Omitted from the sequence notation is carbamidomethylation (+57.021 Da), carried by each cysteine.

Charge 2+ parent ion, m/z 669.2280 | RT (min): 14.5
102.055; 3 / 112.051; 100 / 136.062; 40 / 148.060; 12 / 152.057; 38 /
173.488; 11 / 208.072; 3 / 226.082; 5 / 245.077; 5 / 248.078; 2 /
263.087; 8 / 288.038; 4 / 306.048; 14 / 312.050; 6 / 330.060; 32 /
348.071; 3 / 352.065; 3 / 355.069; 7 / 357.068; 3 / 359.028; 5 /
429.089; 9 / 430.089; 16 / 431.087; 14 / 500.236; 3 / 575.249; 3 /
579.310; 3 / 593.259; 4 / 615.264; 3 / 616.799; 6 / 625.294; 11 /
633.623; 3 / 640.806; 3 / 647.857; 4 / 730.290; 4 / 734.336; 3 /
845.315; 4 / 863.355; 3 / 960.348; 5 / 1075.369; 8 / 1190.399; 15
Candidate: LAADEDDDDDDE (99%)
PTMs: none
Elemental formula: C50H72N12O31
Calculated monoisotopic mass: 1336.4426 Da
Error: -0.9 ppm
Explained intensity: 16%
Backbone bonds with an ion: 7 of 11
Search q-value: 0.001
Protein match: Nucleophosmin (NPM1, P06748)
Location: 158-169
Protein's organism: Homo sapiens
Observed mass: 1336.441 Da
Marked peaks: y1 148.060 | y2 263.087 | b5 500.236 | b6 615.264 | b7 730.290 | b8 845.315 | b9 960.348 | b10 1075.369 | b11 1190.399 | y2-H2O 245.077 | imm E 102.055

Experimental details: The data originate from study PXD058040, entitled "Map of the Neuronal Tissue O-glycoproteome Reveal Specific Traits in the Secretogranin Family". Source organism: Homo sapiens. Conditions of this sample: strain: SH-SY5Y; material: conditioned culture medium (secretome); genotype: wild type; medium: serum-free RPMI. Cleavage enzyme: trypsin. Fragmentation was carried out by HCD, with Orbitrap Fusion as the instrument.